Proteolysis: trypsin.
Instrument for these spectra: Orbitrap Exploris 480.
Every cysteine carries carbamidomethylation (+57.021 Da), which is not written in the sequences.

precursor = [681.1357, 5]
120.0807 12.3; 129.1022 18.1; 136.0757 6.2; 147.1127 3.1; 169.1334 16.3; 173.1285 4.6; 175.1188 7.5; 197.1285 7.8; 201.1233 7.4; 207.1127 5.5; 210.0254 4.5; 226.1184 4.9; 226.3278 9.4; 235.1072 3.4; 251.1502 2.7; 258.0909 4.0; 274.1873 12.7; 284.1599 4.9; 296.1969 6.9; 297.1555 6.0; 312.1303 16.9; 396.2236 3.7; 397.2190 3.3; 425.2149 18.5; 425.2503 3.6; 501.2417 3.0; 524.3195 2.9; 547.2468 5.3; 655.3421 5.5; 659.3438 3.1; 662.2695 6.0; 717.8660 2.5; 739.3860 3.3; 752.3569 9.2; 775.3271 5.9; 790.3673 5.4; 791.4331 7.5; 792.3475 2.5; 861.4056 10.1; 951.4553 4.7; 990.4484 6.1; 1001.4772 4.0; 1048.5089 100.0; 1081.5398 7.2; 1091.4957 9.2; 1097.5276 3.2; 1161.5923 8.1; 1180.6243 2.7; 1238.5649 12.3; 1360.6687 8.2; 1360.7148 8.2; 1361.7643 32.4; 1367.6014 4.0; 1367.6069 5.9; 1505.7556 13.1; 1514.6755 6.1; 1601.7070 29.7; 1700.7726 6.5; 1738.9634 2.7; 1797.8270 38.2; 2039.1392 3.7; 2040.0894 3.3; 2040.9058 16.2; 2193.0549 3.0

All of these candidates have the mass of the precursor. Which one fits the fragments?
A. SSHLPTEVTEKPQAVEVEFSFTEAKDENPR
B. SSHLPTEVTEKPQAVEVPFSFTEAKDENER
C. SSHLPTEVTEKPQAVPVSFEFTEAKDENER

Answer: C
Matched b and y fragment ions: 9 for A, 16 for B and 20 for C.

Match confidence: 99%
Explained peaks: 175.1188 = y1, 547.2468 = y4, 662.2695 = y5, 790.3673 = y6, 861.4056 = y7, 990.4484 = y8, 1091.4957 = y9, 1238.5649 = y10, 1367.6069 = y11, 1514.6755 = y12, 1601.7070 = y13, 1700.7726 = y14, 1797.8270 = y15, 1048.5089 = y18^2, 2193.0549 = y19, 312.1303 = b3, 425.2149 = b4, 752.3569 = b7, 717.8660 = b13^2, 1505.7556 = b14, 792.3475 = y13-H2O^2, 397.2190 = a4, 169.1334 = int VP-CO, 173.1285 = int VT-CO, 197.1285 = int VP, 201.1233 = int VT, 207.1127 = int SF-CO, 226.1184 = int PQ, 235.1072 = int SF, 251.1502 = int HL, 284.1599 = int PVS, 296.1969 = int VPV, 297.1555 = int PQA, 396.2236 = int PQAV, 425.2503 = int KPQA, 120.0807 = imm F